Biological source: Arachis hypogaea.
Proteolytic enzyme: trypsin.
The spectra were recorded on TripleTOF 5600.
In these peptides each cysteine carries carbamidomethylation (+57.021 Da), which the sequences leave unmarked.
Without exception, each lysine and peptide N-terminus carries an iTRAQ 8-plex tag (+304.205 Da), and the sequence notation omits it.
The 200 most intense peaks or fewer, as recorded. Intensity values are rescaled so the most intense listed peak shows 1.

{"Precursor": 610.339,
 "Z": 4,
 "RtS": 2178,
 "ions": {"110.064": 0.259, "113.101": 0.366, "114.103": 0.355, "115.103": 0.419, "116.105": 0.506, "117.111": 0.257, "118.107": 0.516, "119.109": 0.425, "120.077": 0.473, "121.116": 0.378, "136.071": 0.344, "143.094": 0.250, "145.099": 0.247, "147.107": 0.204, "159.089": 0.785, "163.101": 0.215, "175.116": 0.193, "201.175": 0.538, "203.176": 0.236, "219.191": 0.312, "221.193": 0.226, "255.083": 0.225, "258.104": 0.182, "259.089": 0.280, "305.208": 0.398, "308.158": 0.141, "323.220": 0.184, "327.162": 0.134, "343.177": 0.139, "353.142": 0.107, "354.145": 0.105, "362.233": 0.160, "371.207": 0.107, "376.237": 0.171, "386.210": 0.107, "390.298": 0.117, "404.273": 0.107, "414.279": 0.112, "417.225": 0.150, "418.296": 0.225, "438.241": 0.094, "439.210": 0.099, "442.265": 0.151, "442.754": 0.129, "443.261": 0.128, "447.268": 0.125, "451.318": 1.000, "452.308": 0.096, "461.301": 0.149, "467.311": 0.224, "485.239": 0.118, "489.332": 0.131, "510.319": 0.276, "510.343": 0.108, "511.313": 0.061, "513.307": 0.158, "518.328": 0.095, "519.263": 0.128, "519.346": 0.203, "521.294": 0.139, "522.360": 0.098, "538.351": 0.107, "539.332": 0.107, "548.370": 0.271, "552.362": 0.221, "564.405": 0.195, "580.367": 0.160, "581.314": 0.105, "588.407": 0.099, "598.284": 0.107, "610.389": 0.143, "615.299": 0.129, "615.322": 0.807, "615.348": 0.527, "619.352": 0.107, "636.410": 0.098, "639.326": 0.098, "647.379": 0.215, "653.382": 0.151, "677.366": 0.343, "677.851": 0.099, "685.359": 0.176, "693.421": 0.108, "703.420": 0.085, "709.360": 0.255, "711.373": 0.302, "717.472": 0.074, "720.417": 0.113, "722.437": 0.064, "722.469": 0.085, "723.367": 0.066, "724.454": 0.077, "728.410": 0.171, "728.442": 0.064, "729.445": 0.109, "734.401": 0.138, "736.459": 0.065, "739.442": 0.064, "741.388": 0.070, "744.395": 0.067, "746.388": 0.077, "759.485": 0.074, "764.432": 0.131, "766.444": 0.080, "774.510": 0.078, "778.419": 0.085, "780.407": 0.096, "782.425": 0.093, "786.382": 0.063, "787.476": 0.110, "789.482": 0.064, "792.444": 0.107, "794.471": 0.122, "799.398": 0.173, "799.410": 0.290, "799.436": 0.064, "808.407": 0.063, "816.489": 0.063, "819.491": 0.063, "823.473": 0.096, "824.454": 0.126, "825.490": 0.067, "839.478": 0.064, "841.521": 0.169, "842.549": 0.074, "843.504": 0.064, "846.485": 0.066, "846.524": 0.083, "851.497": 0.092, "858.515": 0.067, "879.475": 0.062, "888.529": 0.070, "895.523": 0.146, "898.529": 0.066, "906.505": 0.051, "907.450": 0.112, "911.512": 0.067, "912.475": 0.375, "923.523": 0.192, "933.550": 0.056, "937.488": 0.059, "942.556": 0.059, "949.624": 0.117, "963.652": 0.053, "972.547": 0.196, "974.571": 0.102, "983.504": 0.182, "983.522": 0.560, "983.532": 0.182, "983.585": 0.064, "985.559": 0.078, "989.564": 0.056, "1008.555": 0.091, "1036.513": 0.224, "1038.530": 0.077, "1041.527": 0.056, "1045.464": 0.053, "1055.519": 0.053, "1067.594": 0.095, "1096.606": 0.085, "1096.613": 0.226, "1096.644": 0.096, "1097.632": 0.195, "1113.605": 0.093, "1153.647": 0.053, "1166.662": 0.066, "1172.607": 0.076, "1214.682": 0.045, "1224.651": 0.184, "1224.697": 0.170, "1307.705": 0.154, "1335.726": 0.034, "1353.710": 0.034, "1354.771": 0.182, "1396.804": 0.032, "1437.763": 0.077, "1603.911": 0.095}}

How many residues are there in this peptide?
Residue count: 20.

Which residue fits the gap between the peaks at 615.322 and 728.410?
Subtraction gives 113.088, which matches the residue mass of leucine or isoleucine (L/I) (113.084).

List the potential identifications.
HAGN[+0.9840]NLAIQEIMILPTGANR
Reliability: high, 90%
Alternatives: HAGNN[+0.9840]LAIQEIMILPTGANR - very low, 5%
The fragments leave the site open.

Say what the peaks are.
615.32  y6
983.52  b7
118.11  reporter ion
116.11  reporter ion
119.11  reporter ion
115.10  reporter ion
121.12  reporter ion
912.48  b6
114.10  reporter ion
677.37  b10^2
711.37  y7-NH3
799.41  b12^2
117.11  reporter ion
1096.61  b8
972.55  y9
175.12  y1
1224.65  b9
685.36  b4
799.40  b5
728.41  y7
513.31  b2
442.27  b1
417.23  y4
343.18  b4^2
824.45  y8-NH3
414.28  a1
598.28  y6-NH3
823.47  y8-H2O
1067.59  y10-H2O
1437.76  y13-H2O
1353.71  b10

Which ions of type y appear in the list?
y1, y4, y6, y7 and y9.

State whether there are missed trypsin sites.
No missed sites.